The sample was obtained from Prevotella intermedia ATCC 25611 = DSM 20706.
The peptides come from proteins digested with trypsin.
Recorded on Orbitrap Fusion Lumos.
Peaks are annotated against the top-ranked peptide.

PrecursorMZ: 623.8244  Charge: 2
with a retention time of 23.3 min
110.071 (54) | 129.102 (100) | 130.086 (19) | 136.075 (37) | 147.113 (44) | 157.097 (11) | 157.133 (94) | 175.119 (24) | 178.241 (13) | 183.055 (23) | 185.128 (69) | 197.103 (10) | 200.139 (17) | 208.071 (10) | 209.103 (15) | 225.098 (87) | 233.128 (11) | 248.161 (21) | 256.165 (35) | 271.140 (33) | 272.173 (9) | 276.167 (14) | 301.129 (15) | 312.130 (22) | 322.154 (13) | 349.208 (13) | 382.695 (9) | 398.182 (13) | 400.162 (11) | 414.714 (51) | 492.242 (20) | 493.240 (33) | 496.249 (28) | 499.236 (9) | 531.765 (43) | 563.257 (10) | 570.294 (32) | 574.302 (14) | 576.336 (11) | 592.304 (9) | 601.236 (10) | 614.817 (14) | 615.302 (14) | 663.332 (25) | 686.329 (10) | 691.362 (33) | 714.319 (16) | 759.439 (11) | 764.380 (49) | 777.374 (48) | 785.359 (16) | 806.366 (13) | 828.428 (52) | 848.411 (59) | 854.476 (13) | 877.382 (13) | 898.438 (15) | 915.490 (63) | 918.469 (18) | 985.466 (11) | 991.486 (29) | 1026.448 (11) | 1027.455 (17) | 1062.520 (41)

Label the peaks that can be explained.
110.07 -> immonium H; 129.10 -> y1-18; 130.09 -> y1-17; 136.08 -> immonium Y; 147.11 -> y1; 157.13 -> a2; 185.13 -> b2; 248.16 -> y2; 256.17 -> b3; 301.13 -> internal YH; 349.21 -> y3; 414.71 -> y7^2; 496.25 -> y8^2; 531.77 -> y9^2; 576.34 -> y5; 614.82 -> prec-18^2; 691.36 -> y6; 785.36 -> b7; 828.43 -> y7; 898.44 -> b8; 991.49 -> y8; 1062.52 -> y9

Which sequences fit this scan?
AIAYHDNITTK
Confidence: 99%

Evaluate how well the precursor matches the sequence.
We calculate m/z 623.8250, so the error is -0.9 ppm.